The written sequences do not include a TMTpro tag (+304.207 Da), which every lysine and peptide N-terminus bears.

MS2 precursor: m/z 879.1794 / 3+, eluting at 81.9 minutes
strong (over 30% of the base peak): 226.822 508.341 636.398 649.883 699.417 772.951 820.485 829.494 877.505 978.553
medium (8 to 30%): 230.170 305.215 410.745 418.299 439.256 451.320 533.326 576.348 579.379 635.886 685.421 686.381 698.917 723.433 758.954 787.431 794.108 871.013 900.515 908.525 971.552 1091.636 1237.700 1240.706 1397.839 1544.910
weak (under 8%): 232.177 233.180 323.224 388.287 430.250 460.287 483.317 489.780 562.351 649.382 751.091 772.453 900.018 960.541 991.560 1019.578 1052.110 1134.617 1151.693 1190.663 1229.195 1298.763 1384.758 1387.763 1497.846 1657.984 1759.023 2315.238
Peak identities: 451.32 [y1], 508.34 [y2], 579.38 [y3], 636.40 [y4], 723.43 [y5], 820.49 [y6], 410.75 [y6^2], 877.51 [y7], 439.26 [y7^2], 978.55 [y8], 489.78 [y8^2], 1091.64 [y9], 1052.11 [y15^2], 418.30 [b1], 533.33 [b2], 483.32 [b3^2], 1151.69 [b5], 576.35 [b5^2], 1298.76 [b6], 649.88 [b6^2], 1397.84 [b7], 699.42 [b7^2], 772.95 [b8^2], 1657.98 [b9], 829.49 [b9^2], 1759.02 [b10], 908.53 [b11^2], 562.35 [y3-17], 430.25 [y7-18^2], 960.54 [y8-18], 871.01 [b10-18^2], 900.02 [b11-17^2], 991.56 [b13-18^2], 305.22 [cleaved tag]
Peptide matches:
#1 IDKGEFVFLTGPSGAGK (confidence 99%)
Modifications: only the fixed ones | Molecular formula: C103[13C]21H198N22[15N]6O33 | Explained intensity: 74% | Backbone bonds with an ion: 15 of 16 | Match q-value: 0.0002 | Protein match: Cell division ATP-binding protein FtsE (ftsE, Q6MRC3) | Protein positions: 25-41 | Order not shown by the fragments: G4-E5

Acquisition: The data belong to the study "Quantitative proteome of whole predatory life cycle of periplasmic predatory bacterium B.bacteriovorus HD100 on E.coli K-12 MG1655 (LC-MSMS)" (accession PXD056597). The origin of the sample is Bdellovibrio bacteriovorus HD100. Conditions of this sample: strain: HD100 and K-12 MG1655; material: cell pellet; genotype: wild type; medium: Ca/HEPES buffer. Protease: trypsin. Tandem mass spectra were obtained on Orbitrap Fusion Lumos.